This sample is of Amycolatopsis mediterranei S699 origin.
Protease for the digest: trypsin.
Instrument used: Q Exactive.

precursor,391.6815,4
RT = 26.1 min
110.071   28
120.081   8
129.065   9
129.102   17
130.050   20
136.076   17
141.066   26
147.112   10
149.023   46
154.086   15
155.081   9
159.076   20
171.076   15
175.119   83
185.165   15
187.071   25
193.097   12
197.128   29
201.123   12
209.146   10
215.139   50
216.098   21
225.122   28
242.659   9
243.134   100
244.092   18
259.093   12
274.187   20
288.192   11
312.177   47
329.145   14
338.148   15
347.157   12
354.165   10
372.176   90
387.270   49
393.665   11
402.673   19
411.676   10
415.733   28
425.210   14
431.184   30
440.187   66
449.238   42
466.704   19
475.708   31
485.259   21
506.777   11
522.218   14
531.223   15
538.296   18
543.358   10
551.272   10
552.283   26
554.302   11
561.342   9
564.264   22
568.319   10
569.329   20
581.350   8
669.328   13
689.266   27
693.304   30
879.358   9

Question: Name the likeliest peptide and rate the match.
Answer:
1. LEELEAGEEDHHR [99%]

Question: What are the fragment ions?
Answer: [(243.134, "b2"), (372.176, "b3"), (175.119, "y1"), (440.187, "y7(2+)"), (215.139, "a2"), (312.177, "y2"), (449.238, "y3"), (475.708, "y8(2+)"), (431.184, "y7-18(2+)"), (693.304, "y5"), (225.122, "y3(2+)"), (110.071, "immonium H"), (187.071, "GE internal"), (564.264, "y4"), (485.259, "b4"), (159.076, "GE-28 internal"), (466.704, "y8-18(2+)"), (402.673, "y6-18(2+)"), (338.148, "y5-18(2+)"), (531.223, "y9-18(2+)"), (347.157, "y5(2+)"), (259.093, "EE internal"), (411.676, "y6(2+)"), (354.165, "b3-18"), (129.065, "AG internal")]

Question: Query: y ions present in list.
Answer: y1, y2, y3, y4, y5, y6, y7 and y8.

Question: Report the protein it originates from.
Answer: histidine kinase (RAM_26850, A0A9R0P062), residues 85 to 97.